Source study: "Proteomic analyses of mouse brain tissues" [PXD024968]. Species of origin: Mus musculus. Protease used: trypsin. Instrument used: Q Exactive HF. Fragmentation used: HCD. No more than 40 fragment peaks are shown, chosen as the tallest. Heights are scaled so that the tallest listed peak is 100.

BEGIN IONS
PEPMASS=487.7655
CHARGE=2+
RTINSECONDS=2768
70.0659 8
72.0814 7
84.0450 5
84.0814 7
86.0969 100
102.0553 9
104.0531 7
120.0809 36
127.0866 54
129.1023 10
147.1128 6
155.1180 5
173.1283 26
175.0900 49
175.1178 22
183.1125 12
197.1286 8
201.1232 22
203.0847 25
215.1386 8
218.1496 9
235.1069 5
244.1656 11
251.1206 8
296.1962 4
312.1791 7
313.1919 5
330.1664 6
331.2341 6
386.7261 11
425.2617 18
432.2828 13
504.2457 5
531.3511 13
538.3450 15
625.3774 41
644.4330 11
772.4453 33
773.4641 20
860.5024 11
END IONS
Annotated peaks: 86.0969 imm L/I; 104.0531 imm M; 120.0809 imm F; 175.0900 a2; 175.1178 y1; 203.0847 b2; 235.1069 internal FS; 312.1791 y2; 313.1919 y5++; 386.7261 y6++; 425.2617 y3; 538.3450 y4; 625.3774 y5; 772.4453 y6
Top hit: AMFSLLHR, 0.99
Mods: none
Calculated monoisotopic mass: 973.5168 Da
Intensity explained: 55%
Cleavages seen: 6 of 7
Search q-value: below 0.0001
Protein match: Ryanodine receptor 1 (Ryr1, E9PZQ0)
Neutral mass: 973.516 Da
Order taken from the database: A1-M2
Likely also present: LSEIVTLAK, 2+, precursor 487.30. Ions: 147.1128 y1; 201.1232 b2; 218.1496 y2; 330.1664 b3; 331.2341 y3; 432.2828 y4; 531.3511 y5; 644.4330 y6; 860.5024 y8